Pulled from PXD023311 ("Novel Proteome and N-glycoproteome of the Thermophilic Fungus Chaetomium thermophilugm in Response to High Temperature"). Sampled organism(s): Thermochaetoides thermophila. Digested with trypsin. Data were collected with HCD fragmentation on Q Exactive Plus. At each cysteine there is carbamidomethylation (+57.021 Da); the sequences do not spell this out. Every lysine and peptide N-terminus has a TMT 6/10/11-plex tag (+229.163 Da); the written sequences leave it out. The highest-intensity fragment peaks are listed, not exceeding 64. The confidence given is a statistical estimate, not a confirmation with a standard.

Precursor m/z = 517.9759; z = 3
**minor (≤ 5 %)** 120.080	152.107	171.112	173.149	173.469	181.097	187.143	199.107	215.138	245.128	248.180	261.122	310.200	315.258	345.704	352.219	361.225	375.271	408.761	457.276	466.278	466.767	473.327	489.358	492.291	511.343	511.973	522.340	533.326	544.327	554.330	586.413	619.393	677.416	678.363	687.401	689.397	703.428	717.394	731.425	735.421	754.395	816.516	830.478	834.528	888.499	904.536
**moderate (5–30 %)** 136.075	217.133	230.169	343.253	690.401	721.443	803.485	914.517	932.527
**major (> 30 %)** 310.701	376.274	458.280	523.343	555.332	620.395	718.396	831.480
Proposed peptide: LDPYLTPFK
Confidence: very high, 99%
Mods: only the fixed ones | Mass error: -3.6 ppm | Matched intensity: 91% | Backbone bonds with an ion: 8 of 8 | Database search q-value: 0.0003 | Precursor neutral mass: 1550.906 Da
Assignments:
376.274,y1
523.343,y2
620.395,y3
310.701,y3 2+
721.443,y4
361.225,y4 2+
834.528,y5
343.253,b1
458.280,b2
555.332,b3
718.396,b4
831.480,b5
932.527,b6
703.428,y4-H2O
352.219,y4-H2O 2+
816.516,y5-H2O
408.761,y5-H2O 2+
914.517,b6-H2O
315.258,a1
690.401,a4
803.485,a5
904.536,a6
511.973,prec-H2O 3+
171.112,internal-TP-CO
181.097,internal-TP-H2O
187.143,internal-LT-CO
199.107,internal-TP
215.138,internal-LT
217.133,internal-PF-CO
245.128,internal-PF
261.122,internal-PY
120.080,imm(F)
136.075,imm(Y)
230.169,whole tag